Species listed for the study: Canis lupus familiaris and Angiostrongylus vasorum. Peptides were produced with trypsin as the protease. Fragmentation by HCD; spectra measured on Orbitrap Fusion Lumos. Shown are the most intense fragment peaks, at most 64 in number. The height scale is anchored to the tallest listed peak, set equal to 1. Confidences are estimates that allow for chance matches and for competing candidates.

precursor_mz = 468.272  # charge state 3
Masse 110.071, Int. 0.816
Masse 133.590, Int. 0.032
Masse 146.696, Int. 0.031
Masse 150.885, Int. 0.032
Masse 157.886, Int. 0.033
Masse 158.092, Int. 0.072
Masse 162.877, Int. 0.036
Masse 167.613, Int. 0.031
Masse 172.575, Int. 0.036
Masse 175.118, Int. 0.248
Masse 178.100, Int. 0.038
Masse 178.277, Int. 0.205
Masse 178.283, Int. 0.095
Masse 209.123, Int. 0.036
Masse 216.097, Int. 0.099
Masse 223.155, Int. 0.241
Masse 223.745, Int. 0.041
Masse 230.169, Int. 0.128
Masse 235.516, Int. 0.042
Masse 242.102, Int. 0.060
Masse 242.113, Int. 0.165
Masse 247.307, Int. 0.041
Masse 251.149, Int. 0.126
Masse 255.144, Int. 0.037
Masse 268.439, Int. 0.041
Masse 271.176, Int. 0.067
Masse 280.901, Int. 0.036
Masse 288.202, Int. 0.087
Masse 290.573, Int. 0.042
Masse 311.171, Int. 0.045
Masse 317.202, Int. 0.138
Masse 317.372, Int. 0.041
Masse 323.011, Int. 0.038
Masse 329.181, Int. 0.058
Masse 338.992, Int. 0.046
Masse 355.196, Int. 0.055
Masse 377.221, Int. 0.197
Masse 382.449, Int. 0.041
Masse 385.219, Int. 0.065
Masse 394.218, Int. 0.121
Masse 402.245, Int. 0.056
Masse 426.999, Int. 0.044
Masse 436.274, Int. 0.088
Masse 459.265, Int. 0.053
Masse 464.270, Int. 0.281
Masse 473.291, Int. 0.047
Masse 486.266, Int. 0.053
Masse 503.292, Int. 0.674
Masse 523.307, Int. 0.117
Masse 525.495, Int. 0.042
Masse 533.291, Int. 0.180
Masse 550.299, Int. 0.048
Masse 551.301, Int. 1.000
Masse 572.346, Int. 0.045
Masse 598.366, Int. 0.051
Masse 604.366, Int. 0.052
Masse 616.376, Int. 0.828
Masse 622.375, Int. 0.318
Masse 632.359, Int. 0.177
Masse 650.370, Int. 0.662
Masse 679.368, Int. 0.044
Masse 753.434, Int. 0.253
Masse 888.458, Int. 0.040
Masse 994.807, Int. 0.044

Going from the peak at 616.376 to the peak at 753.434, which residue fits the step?
The two peaks differ by 137.058; this matches histidine (H), residue mass 137.059.

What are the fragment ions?
| m/z | ion |
|---|---|
| 175.118 | y1 +R |
| 288.202 | y2 +L |
| 402.245 | y3 +N |
| 503.292 | y4 +T |
| 616.376 | y5 +I |
| 753.434 | y6 +H |
| 377.221 | y6++ |
| 317.202 | b1 +(+229.16)-S |
| 464.270 | b2 +F |
| 551.301 | b3 +S |
| 650.370 | b4 +V |
| 394.218 | b5++ +H |
| 158.092 | y1-NH3 |
| 271.176 | y2-NH3 |
| 385.219 | y3-NH3 |
| 486.266 | y4-NH3 |
| 598.366 | y5-H2O |
| 533.291 | b3-H2O |
| 632.359 | b4-H2O |
| 436.274 | a2 |
| 523.307 | a3 |
| 622.375 | a4 |
| 216.097 | int(TN) |
| 223.155 | int(HI-CO) |
| 251.149 | int(HI) |
| 311.171 | int(ITN-H2O) |
| 329.181 | int(ITN) |
| 110.071 | H immonium |
| 230.169 | intact tag |

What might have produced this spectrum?
- (+229.16)-SFSVHITNLR (prob. 99%)

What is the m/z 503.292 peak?
m/z: 503.292 | Ion: y4 | Description: the last 4 residues (TNLR), charge 1+

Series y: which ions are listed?
y1, y2, y3, y4, y5 and y6.

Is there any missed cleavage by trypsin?
There are none.

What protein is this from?
Polymeric immunoglobulin receptor (PIGR, A0A8C0NZ07, Canis lupus), residues 306 to 315; the same sequence is also encoded elsewhere (other genes: 1).